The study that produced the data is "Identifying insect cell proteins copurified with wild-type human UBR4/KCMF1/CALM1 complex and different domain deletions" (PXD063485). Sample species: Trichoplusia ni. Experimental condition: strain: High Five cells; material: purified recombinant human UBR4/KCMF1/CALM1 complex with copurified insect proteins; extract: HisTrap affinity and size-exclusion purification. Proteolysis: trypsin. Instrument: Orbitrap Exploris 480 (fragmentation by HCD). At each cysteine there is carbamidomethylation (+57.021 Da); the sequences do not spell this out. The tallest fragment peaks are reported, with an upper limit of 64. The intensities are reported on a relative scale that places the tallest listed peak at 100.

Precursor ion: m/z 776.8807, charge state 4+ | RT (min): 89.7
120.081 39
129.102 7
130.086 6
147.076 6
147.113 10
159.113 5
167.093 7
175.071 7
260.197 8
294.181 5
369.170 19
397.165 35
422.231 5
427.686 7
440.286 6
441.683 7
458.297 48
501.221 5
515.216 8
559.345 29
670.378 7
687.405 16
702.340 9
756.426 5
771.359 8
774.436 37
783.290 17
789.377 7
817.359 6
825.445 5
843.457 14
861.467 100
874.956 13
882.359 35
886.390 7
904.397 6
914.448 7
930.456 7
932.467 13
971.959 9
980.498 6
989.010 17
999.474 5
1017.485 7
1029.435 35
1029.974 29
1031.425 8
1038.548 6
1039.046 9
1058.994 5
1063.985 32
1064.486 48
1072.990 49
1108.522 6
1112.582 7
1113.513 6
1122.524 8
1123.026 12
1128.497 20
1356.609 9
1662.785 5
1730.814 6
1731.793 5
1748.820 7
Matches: {"AMGHPCEVFVIDTRTIDDSVSSQTPTLK": "99%"}
PTMs: only the fixed ones | Theoretical neutral mass: 3103.4954 Da | Precursor error: -0.6 ppm | Intensity explained: 81% | Backbone bonds with an ion: 17 of 27 | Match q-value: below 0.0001 | Precursor neutral mass: 3103.494 Da
Fragment annotation: F immonium 120.081, y1-H2O+ 129.102, y1-NH3+ 130.086, int SS-CO 147.076, y1+ 147.113, int SS 175.071, y2+ 260.197, a4+ 369.170, b4+ 397.165, y8-H2O++ 422.231, y4-H2O+ 440.286, b8++ 441.683, y4+ 458.297, b9++ 515.216, y5+ 559.345, y6-NH3+ 670.378, y6+ 687.405, y7-H2O+ 756.426, y7+ 774.436, b7+ 783.290, y8-H2O+ 843.457, y8+ 861.467, y16++ 874.956, b8+ 882.359, b16++ 914.448, y17++ 932.467, b17++ 971.959, y18-NH3++ 980.498, y18++ 989.010, b9+ 1029.435, y19++ 1038.548, y19++ 13C 1039.046, b19-H2O++ 1063.985, b19-NH3++ 1064.486, b19++ 1072.990, b20-H2O++ 1113.513, b20++ 1122.524, b20++ 13C 1123.026, b10+ 1128.497, b12+ 1356.609